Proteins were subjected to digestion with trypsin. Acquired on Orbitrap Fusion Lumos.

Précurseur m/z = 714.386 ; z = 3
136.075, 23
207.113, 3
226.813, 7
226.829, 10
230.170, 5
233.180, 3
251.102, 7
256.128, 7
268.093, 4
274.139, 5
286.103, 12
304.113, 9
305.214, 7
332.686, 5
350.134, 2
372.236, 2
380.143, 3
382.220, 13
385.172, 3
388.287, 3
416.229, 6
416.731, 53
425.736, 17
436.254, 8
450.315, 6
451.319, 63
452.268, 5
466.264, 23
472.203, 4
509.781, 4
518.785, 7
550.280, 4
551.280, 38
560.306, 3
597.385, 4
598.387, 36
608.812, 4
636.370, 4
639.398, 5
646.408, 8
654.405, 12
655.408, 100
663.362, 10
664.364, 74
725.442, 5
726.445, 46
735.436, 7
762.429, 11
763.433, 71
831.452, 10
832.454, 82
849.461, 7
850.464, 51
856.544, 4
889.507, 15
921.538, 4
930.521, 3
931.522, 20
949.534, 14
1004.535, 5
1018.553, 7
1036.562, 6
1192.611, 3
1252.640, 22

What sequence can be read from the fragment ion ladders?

The precursor is at m/z 714.386, its charge is 3+, and its neutral mass is 2140.136 Da.

y series | from C-terminus | start H2O + H+ (19.018):
y1 451.319: +432.301 = K(+304.21)
y2 598.387: +147.068 = F
y3 655.408: +57.021 = G
y4 726.445: +71.037 = A
y5 889.507: +163.062 = Y
y6 1004.535: +115.028 = D
y8 1192.611: +188.076 = a gap, perhaps G + M, or S + T
From the last y ion to the intact peptide (MH+): 948.53 = an unread stretch

In the b series, reading runs from the N-terminus and begins at a proton (1.007):
b1 436.254: +435.247 = M with the terminal +304.21
b2 551.280: +115.026 = D
b3 664.364: +113.084 = L/I
b4 763.433: +99.069 = V
b5 850.464: +87.031 = S
b6 949.534: +99.070 = V
b7 1036.562: +87.028 = S
b9 1252.640: +216.078 = a gap, perhaps C + L/I, or D + T, or E + S

b 1036.562 plus y 1004.535 differs from the neutral mass plus two protons by 101.05 = T

Assigned peptide [TMTpro]-MDLVSVSTDYAGFK[TMTpro], theoretical mass 2140.137 Da. Caveat: nothing in these steps tells L from I.

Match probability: 99%
Ions assigned: {"y3": 655.408, "b5-H2O": 832.454, "b3": 664.364, "b4": 763.433, "y1": 451.319, "b5": 850.464, "y4": 726.445, "b2": 551.280, "y2": 598.387, "Imm-Y": 136.075, "b9": 1252.640, "b6-H2O": 931.522, "y5": 889.507, "b6": 949.534, "internal STD-H2O": 286.103, "internal STD": 304.113, "b1": 436.254, "b7-H2O": 1018.553, "tag ion": 305.214, "a4": 735.436, "internal SVS-H2O": 256.128, "b7": 1036.562, "internal SVS": 274.139, "y6": 1004.535, "a6": 921.538, "a3": 636.370, "y8": 1192.611, "internal TDY": 380.143, "internal DYA": 350.134}